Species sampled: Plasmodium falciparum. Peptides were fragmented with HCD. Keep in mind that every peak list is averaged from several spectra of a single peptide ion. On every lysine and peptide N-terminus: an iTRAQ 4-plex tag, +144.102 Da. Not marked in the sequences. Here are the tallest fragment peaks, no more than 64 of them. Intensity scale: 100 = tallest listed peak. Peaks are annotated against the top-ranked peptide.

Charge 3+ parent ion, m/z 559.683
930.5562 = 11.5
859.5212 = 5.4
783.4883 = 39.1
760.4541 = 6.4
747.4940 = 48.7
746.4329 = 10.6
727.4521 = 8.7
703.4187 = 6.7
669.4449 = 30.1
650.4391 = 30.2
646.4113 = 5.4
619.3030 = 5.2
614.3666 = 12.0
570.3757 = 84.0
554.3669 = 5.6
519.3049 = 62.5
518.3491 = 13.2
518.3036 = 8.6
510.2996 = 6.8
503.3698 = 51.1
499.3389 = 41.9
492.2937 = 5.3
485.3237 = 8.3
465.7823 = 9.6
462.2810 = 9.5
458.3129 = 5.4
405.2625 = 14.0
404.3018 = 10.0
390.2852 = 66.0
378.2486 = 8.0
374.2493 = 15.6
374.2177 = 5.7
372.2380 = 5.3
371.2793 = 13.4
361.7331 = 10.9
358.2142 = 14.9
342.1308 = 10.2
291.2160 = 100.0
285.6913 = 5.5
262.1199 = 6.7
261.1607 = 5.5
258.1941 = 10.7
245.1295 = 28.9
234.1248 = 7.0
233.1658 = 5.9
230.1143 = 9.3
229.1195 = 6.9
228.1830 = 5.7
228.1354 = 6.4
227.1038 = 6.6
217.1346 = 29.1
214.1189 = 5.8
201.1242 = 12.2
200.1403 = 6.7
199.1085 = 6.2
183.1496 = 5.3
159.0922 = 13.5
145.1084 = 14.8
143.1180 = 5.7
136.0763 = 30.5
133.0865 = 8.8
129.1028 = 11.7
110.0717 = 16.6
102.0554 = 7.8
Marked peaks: 291.2160 = y1; 390.2852 = y2; 503.3698 = y3; 650.4391 = y4; 747.4940 = y5; 374.2493 = y5++; 258.1941 = b1; 371.2793 = b2; 499.3389 = b3; 570.3757 = b4; 669.4449 = b5; 783.4883 = b6; 930.5562 = b7; 214.1189 = internal VN; 217.1346 = internal FP-CO; 233.1658 = internal FL-CO; 234.1248 = internal NF-CO; 245.1295 = internal FP; 261.1607 = internal FL; 262.1199 = internal NF; 358.2142 = internal PFL; 145.1084 = cleaved tag
Proposed peptides:
#1 ILQAVNFPFLVK: almost certain
PTMs: only the fixed ones | Bonds covered: 11 of 11